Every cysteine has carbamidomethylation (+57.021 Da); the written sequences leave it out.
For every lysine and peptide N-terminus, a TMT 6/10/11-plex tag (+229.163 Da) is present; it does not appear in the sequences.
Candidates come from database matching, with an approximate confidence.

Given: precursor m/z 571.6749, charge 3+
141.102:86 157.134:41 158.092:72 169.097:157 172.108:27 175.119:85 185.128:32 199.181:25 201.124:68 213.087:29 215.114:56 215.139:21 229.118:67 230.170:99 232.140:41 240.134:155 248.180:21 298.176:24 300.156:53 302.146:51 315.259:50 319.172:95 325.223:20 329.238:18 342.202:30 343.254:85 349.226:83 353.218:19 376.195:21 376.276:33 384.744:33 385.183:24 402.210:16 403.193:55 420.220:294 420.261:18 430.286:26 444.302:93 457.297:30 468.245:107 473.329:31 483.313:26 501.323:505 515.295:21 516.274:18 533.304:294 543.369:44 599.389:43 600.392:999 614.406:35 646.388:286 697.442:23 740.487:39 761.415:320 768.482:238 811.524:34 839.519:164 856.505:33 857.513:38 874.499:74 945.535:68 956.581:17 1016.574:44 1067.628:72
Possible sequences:
  LTGVPAALDLITSGR (high, 99%)
Formula: C73[13C]4H134N19[15N]O23
Error: -0.4 ppm
Matched intensity: 89%
Backbone bonds with an ion: 14 of 14
Neutral mass: 1712.003 Da
Order not shown by the fragments: none
Matched peaks: 141.10 internal PA-CO | 157.13 internal AL-CO | 158.09 y1-NH3 | 169.10 internal PA | 175.12 y1 | 185.13 internal AL | 201.12 internal LD-CO | 215.11 y2-NH3 | 215.14 internal IT | 229.12 internal LD | 230.17 tag ion | 232.14 y2 | 240.13 internal PAA | 300.16 internal ALD | 302.15 y3-NH3 | 315.26 a1 | 319.17 y3 | 342.20 internal LDL | 343.25 b1 | 353.22 internal PAAL | 402.21 y4-H2O | 403.19 y4-NH3 | 420.22 y4 | 444.30 b2 | 468.25 internal PAALD | 473.33 a3 | 483.31 b3-H2O | 501.32 b3 | 515.30 y5-H2O | 516.27 y5-NH3 | 533.30 y5 | 600.39 b4 | 646.39 y6 | 697.44 b5 | 740.49 a6 | 761.42 y7 | 768.48 b6 | 811.52 a7 | 839.52 b7 | 874.50 y8 | 945.54 y9 | 1016.57 y10 | 1067.63 b9

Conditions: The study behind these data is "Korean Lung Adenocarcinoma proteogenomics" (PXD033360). The sample was taken from Homo sapiens. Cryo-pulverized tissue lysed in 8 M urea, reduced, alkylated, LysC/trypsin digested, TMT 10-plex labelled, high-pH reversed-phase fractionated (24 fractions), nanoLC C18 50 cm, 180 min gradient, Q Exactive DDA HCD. Sample details: material: lung tissue; clinical group: never-smoker lung adenocarcinoma without EGFR or ALK alteration; extract: tryptic peptides, high-pH reversed-phase fraction, global proteome; fraction: 22. Enzyme used for proteolysis: trypsin. Peptides were fragmented with HCD and the spectra were recorded on Q Exactive.